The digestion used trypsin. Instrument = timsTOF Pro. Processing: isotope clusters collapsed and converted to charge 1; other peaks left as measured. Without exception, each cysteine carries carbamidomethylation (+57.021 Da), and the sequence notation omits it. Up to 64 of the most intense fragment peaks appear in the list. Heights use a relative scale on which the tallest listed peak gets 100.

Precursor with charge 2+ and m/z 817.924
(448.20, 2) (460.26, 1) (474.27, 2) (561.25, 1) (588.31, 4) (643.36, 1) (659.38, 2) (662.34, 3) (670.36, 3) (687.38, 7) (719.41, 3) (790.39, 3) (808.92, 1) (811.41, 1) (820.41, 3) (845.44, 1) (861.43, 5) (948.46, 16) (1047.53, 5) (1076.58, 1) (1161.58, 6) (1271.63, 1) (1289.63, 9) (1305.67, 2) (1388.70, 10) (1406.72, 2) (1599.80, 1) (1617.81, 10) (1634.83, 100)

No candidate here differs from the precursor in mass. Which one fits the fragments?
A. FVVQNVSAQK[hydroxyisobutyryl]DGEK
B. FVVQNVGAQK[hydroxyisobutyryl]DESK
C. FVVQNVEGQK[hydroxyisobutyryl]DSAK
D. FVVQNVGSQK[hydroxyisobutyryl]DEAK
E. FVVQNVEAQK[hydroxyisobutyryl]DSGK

A, sequence FVVQNVSAQK[hydroxyisobutyryl]DGEK.

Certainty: 0.90
Interpreted peaks:
1634.83: precursor
948.46: y8
1388.70: y12
1289.63: y11
687.38: b6
1161.58: y10
861.43: y7
1047.53: y9
588.31: b5
790.39: y6
662.34: y5
670.36: b6-NH3
474.27: b4
448.20: y4
808.92: precursor-H2O^2
1271.63: y11-H2O
845.44: b8